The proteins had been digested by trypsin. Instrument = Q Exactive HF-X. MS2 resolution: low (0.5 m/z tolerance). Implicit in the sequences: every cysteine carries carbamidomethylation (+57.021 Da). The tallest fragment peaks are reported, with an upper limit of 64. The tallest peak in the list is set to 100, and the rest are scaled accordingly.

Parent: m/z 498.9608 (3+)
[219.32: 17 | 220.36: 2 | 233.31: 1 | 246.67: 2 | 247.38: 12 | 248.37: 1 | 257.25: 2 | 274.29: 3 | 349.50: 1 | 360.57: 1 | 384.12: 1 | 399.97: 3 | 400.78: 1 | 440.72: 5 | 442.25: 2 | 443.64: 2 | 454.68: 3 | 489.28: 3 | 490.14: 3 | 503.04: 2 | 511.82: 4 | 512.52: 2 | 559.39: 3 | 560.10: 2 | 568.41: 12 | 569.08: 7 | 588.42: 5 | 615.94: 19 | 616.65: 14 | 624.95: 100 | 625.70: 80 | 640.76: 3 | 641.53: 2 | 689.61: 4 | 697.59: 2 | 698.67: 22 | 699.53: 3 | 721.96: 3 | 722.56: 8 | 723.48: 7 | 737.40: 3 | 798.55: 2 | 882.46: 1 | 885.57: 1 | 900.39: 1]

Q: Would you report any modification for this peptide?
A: The answer is no.

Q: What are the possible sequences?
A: VFLLHSPLVDNIK, very high

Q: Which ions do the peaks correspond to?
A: y11++ at 624.95; y12++ at 698.67; y11-H2O++ at 615.94; a2+ at 219.32; y10++ at 568.41; b2+ at 247.38; y5+ at 588.42; y12-H2O++ at 689.61; y9++ at 511.82; y7++ at 399.97; y4+ at 489.28; y10-H2O++ at 559.39; b8++ at 454.68; b6+ at 697.59; y8++ at 443.64; y7+ at 798.55; y8+ at 885.57

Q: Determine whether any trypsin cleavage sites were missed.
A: None.